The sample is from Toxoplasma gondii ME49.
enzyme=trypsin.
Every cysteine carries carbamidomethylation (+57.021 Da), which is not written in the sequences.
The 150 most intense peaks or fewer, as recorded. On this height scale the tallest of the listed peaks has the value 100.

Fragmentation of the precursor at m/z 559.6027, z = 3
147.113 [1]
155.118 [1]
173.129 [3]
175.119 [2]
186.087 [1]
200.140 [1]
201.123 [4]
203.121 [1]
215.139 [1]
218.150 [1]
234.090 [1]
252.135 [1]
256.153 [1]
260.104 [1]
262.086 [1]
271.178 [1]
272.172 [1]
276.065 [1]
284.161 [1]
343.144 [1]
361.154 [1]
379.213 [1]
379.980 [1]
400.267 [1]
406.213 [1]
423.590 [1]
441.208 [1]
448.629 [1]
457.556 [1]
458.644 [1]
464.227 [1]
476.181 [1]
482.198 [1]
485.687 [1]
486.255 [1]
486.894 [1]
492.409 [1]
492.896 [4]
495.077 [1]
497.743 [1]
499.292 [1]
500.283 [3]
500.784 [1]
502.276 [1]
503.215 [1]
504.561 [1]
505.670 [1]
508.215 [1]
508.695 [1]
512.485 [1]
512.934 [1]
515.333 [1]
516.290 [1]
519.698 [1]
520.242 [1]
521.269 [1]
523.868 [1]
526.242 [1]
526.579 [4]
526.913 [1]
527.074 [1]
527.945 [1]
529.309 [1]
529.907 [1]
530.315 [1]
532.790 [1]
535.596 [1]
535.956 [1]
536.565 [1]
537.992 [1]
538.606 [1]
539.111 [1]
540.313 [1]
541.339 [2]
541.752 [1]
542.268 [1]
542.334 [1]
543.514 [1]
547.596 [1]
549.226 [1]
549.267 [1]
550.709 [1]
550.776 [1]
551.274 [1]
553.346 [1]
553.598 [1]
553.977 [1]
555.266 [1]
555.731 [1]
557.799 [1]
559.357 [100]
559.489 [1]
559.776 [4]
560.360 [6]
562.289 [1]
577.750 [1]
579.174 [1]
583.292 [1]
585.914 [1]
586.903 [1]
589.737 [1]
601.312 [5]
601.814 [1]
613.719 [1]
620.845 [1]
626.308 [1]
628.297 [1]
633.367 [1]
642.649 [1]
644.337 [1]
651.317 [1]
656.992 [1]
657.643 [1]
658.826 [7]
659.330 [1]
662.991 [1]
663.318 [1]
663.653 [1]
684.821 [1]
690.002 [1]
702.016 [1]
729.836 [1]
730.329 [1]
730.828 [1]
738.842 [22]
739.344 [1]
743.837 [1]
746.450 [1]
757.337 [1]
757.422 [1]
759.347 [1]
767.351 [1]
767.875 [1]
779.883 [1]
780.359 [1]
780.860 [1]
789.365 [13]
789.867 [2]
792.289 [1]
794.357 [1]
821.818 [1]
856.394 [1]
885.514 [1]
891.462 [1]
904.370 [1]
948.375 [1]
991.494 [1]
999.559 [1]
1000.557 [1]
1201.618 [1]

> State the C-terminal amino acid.
R, that is, arginine.

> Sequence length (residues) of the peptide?
The peptide is 15 residues long.

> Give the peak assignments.
738.84 [y13^2], 789.37 [y14^2], 658.83 [y12^2], 601.31 [y11^2], 492.90 [y13^3], 526.58 [y14^3], 201.12 [b2], 173.13 [a2], 500.28 [y9^2], 789.87 [y14^2 13C], 175.12 [y1], 730.33 [y13-NH3^2], 529.31 [y4], 553.60 [prec-H2O^3], 739.34 [y13^2 13C], 757.42 [y6], 780.36 [y14-H2O^2], 644.34 [y5], 272.17 [y2], 729.84 [y13-H2O^2], 400.27 [y3], 343.14 [b3-H2O], 256.15 [y4-H2O^2], 262.09 [int(TC)], 999.56 [y9], 276.07 [int(CD)], 526.91 [y14^3 13C], 500.78 [y9^2 13C], 379.21 [y6^2], 1000.56 [y9 13C], 557.80 [y10^2], 659.33 [y12^2 13C], 234.09 [int(TC-CO)], 730.83 [y13-NH3^2 13C], 780.86 [y14-H2O^2 13C], 486.26 [int(KLDE)], 530.32 [y4 13C], 361.15 [b3], 792.29 [b8], 476.18 [b4], 885.51 [y7], 601.81 [y11^2 13C], 1201.62 [y11]

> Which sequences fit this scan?
VTCDSDGGKLDEKPR, very high, 99%